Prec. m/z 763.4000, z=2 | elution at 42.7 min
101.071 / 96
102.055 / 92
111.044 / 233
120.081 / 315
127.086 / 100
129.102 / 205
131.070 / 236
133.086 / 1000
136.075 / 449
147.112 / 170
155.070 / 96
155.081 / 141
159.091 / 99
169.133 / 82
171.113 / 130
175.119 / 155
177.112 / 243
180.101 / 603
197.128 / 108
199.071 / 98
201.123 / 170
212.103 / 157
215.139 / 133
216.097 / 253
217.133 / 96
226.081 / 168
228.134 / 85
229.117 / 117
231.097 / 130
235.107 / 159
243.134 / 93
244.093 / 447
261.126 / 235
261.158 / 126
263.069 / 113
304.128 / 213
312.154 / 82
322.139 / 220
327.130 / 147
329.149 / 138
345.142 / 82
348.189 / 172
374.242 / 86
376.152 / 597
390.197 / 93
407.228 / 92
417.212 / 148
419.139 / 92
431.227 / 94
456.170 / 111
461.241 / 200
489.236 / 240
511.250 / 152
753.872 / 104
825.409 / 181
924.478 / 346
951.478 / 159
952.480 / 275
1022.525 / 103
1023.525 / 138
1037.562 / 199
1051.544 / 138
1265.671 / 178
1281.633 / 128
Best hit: LM(+15.99)DLIVNSLYSNK (confidence 99%)
Mods: oxidation on M2
Molecular formula: C67H112N16O22S
Monoisotopic mass: 1524.7858 Da
Precursor error: -0.2 ppm
Explained intensity: 30%
Bonds covered: 9 of 12
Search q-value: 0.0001
Residues the ladder does not order: L1-M2, N7-L9
Labelled peaks: 376.152: b3, 136.075: immonium Y, 924.478: y8, 489.236: b4, 261.126: b2, 129.102: y1-H2O, 461.241: a4, 1037.562: y9, 825.409: y7, 1265.671: y11, 348.189: y3, 147.112: y1, 511.250: y4, 261.158: y2, 197.128: b2-CH4SO, 312.154: b3-CH4SO

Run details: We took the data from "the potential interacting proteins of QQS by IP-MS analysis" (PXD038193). This one is from Arabidopsis thaliana. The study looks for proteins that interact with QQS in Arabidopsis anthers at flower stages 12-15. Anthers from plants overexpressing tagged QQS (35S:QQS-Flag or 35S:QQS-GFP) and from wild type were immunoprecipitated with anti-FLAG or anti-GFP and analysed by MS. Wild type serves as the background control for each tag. Experimental condition: material: anthers; time: flower stage 12-15; genotype: wild type; extract: anti-FLAG immunoprecipitation. Peptides were generated by digestion with trypsin. Instrument: LTQ; fragmentation: HCD.